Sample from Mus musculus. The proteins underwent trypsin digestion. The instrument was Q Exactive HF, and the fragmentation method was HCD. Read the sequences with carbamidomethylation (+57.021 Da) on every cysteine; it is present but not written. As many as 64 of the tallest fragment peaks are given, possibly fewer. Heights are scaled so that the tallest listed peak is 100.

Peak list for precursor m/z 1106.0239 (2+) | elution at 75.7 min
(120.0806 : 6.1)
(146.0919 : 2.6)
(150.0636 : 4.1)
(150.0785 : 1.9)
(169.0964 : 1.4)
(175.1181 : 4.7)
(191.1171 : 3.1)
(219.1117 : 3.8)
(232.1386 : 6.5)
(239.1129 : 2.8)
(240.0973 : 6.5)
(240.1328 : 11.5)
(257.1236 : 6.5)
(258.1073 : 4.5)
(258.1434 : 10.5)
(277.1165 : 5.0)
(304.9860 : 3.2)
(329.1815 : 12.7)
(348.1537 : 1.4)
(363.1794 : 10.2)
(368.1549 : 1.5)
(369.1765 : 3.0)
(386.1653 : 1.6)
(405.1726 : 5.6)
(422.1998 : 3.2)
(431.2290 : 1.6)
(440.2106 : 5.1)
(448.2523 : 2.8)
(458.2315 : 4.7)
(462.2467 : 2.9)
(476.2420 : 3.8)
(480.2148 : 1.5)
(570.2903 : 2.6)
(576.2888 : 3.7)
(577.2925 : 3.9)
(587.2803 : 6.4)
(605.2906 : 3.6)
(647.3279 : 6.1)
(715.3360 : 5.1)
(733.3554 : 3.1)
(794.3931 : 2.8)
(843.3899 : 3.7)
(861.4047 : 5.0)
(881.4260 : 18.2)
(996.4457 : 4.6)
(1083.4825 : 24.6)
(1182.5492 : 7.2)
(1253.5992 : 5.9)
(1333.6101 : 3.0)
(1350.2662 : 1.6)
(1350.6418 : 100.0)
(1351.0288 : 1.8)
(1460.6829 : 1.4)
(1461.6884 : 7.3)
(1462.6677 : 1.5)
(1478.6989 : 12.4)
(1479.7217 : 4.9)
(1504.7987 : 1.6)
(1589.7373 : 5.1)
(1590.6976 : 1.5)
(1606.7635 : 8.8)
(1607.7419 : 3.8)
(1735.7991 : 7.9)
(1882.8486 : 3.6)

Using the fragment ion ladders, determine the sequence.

The precursor's neutral mass is 2210.033 Da, given m/z 1106.0239 and charge 2+.

For the y series, read from the C-terminus and start from water plus a proton (19.018):
y1 175.1181: +156.1003 = R
y2 232.1386: +57.0205 = G
y3 363.1794: +131.0408 = M
y4 462.2467: +99.0673 = V
y5 576.2888: +114.0421 = N
y6 647.3279: +71.0391 = A
y7 794.3931: +147.0652 = F
y8 881.4260: +87.0329 = S
y9 996.4457: +115.0197 = D
y10 1083.4825: +87.0368 = S
y11 1182.5492: +99.0667 = V
y12 1253.5992: +71.0500 = A
y13 1350.6418: +97.0426 = P
y14 1478.6989: +128.0571 = Q
y15 1606.7635: +128.0646 = Q
y16 1735.7991: +129.0356 = E
The whole peptide (MH+) lies 475.24 above the last y ion, matching an unassigned stretch

Reading from the N-terminal end, the b series starts at a proton (1.007):
b ion 258.1434: +257.1361 = a mass that would fit A + W, or E + K, or R + T
b ion 329.1815: +71.0381 = A
b ion 605.2906: +276.1091 = a mass that would fit E + F
b ion 861.4047: +256.1141 = tentatively Q + Q

The complement of y 1735.7991 lies 147.07 from b 329.1815: F

Reading, N- to C-terminus: (257.1361 Da)AFEQQPAVSDSFANVMGR (unresolved stretches are given as masses).

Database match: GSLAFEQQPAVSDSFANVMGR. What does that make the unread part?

257.1361 Da is GSL, whose residues add up to 257.138.
Its calculated mass is 2210.043 Da, and the precursor gives 2210.033.

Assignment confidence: 99%
Ions assigned: 120.0806 is imm(F); 169.0964 is internal PA; 175.1181 is y1+; 191.1171 is internal AF-CO; 219.1117 is internal AF; 232.1386 is y2+; 240.0973 is internal EQ-H2O; 240.1328 is b3-H2O+; 257.1236 is internal QQ; 258.1073 is internal EQ; 258.1434 is b3+; 277.1165 is internal FE; 329.1815 is b4+; 348.1537 is internal AFE; 363.1794 is y3+; 368.1549 is internal EQQ-H2O; 386.1653 is internal EQQ; 405.1726 is internal FEQ; 462.2467 is y4+; 576.2888 is y5+; 577.2925 is a6+; 587.2803 is b6-H2O+; 605.2906 is b6+; 647.3279 is y6+; 715.3360 is b7-H2O+; 794.3931 is y7+; 843.3899 is b8-H2O+; 861.4047 is b8+; 881.4260 is y8+; 996.4457 is y9+; 1083.4825 is y10+; 1182.5492 is y11+; 1253.5992 is y12+; 1333.6101 is y13-NH3+; 1350.6418 is y13+; 1460.6829 is y14-H2O+; 1478.6989 is y14+; 1589.7373 is y15-NH3+; 1606.7635 is y15+; 1735.7991 is y16+